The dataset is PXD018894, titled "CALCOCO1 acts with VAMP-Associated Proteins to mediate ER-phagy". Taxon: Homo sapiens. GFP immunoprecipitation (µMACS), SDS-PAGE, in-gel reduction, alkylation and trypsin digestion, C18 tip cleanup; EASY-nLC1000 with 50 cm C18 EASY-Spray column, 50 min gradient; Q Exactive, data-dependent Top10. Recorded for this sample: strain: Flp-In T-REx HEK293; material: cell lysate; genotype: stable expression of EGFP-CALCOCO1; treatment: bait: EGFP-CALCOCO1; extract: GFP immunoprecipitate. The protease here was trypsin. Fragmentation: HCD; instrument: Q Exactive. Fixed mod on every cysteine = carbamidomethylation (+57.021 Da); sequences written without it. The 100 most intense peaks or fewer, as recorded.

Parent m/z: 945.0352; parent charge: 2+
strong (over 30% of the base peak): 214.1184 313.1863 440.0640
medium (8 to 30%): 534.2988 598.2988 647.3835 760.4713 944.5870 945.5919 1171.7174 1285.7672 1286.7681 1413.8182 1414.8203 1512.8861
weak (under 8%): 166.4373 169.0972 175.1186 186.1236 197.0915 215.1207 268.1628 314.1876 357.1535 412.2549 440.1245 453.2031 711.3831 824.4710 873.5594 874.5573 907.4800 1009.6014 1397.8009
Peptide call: VNVVQNNLALLIYLM[Oxidation]R (high, 90%)
Elemental formula: C85H145N23O23S; Monoisotopic mass: 1888.0604 Da; Mass error: -2.4 ppm; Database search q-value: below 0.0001
Assignments: 175.1186 is y1, 598.2988 is y4, 711.3831 is y5, 824.4710 is y6, 214.1184 is b2, 313.1863 is b3, 412.2549 is b4, 534.2988 is y4-64, 647.3835 is y5-64, 760.4713 is y6-64, 873.5594 is y7-64, 944.5870 is y8-64, 1171.7174 is y10-64, 1285.7672 is y11-64, 1413.8182 is y12-64, 1512.8861 is y13-64, 197.0915 is b2-17, 186.1236 is a2, 357.1535 is internal-QNN, 215.1207 is b2 13C, 314.1876 is b3 13C, 874.5573 is y7-64 13C, 945.5919 is y8-64 13C, 1286.7681 is y11-64 13C, 1414.8203 is y12-64 13C